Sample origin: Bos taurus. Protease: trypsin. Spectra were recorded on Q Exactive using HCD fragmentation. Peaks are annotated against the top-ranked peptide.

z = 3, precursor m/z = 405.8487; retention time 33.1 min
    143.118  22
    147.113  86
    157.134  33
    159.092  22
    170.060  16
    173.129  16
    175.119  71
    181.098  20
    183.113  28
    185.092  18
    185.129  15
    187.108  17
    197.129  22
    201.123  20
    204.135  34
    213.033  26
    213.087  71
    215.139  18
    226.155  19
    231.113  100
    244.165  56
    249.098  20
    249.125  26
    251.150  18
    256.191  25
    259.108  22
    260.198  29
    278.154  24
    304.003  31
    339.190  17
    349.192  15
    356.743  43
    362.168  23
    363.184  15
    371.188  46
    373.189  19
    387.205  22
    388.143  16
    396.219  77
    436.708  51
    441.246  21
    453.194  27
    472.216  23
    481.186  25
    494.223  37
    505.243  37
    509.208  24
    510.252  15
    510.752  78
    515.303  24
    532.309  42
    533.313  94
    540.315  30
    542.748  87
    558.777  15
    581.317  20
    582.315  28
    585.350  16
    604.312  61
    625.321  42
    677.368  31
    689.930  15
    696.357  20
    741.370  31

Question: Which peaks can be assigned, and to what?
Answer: 542.748 is y(9)^2; 147.113 is y(1); 510.752 is y(9)-CH4SO^2; 604.312 is y(5); 244.165 is y(2); 436.708 is y(7)^2; 371.188 is y(6)^2; 505.243 is y(4); 494.223 is y(8)^2; 677.368 is y(6)-CH4SO; 741.370 is y(6); 540.315 is y(5)-CH4SO; 481.186 is PDMH internal; 362.168 is y(9)^3; 441.246 is y(4)-CH4SO; 373.189 is y(3)-H2O; 226.155 is y(2)-H2O; 339.190 is y(6)-CH4SO^2

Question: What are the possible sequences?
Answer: MPDMHVNM(ox)PK (almost certain)